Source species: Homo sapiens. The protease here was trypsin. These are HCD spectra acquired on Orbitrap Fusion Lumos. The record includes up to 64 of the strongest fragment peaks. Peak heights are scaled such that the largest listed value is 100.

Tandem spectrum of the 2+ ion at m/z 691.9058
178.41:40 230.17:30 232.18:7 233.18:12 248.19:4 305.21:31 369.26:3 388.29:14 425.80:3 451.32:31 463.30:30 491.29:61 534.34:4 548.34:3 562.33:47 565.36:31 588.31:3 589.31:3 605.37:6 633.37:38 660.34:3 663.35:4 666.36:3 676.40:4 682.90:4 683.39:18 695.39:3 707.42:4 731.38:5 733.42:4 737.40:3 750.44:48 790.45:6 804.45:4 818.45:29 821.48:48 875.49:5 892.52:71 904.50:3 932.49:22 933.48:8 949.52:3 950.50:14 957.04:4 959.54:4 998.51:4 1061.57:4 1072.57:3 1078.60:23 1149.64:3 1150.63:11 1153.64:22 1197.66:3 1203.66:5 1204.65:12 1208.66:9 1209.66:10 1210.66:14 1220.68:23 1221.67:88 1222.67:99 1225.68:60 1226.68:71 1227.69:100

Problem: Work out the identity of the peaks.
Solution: 451.32 = y1, 565.36 = y2, 750.44 = y4, 821.48 = y5, 892.52 = y6, 491.29 = b1, 562.33 = b2, 633.37 = b3, 818.45 = b5, 932.49 = b6, 548.34 = y2-NH3, 676.40 = y3-NH3, 733.42 = y4-NH3, 804.45 = y5-NH3, 875.49 = y6-NH3, 463.30 = a1, 534.34 = a2, 605.37 = a3, 790.45 = a5, 904.50 = a6, 682.90 = p-H2O^2+, 683.39 = p-NH3^2+, 305.21 = intact tag

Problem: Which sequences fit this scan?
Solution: (tmtpro)-WAAGQNK(tmtpro), 0.98

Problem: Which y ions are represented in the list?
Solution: y1, y2, y4, y5 and y6.